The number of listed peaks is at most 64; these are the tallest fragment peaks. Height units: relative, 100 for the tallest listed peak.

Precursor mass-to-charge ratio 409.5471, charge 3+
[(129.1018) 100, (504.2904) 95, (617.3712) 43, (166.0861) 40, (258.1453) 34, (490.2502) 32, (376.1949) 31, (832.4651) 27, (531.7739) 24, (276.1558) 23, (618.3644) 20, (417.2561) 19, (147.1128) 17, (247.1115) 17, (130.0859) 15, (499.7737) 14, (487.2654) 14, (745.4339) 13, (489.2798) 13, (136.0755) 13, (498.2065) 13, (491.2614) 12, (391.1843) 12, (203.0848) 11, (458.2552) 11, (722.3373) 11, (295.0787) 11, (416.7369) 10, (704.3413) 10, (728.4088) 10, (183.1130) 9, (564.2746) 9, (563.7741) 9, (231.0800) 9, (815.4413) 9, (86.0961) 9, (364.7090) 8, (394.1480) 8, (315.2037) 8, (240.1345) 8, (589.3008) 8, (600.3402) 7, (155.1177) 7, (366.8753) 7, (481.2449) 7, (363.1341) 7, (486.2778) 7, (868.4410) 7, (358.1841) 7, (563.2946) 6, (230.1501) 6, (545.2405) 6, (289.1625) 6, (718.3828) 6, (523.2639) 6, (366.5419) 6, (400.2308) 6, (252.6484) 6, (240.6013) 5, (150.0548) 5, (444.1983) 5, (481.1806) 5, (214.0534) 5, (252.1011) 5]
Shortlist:
1. TKESYKVDEK | 99%
Modified residues: none
Molecular formula: C53H87N13O20
Theoretical neutral mass: 1225.6190 Da
Mass error: +0.4 ppm
Backbone bonds with an ion: 7 of 9
Protein's organism: Pisum sativum
Order not shown by the fragments: S4-K6
Fragment assignments: y1 +K = 147.11; y2 +E = 276.16; y3 +D = 391.18; y4 +V = 490.25; y7 +SYK = 868.44; y9++ +KE = 563.29; b2 +TK = 230.15; y1-H2O = 129.10; y1-NH3 = 130.09; y2-H2O = 258.15; y5-H2O = 600.34; Y immonium = 136.08
Likely interfering peptide: VM[+15.9949]M[+15.9949]SQLSNRK, 3+, precursor 409.21. Ions: b2 = 247.11; b3 = 394.15; y3 = 417.26; b4 = 481.18; y4 = 504.29; y5 = 617.37; y6 = 745.43; y7 = 832.47

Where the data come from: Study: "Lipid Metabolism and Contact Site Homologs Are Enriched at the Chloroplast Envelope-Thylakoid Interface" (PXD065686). The sample originates from Lathyrus oleraceus. Recorded for this sample: material: chloroplast membrane fraction; extract: sucrose gradient membrane fraction, in-gel tryptic digest. Proteins were proteolysed with trypsin. Acquired on Orbitrap Eclipse.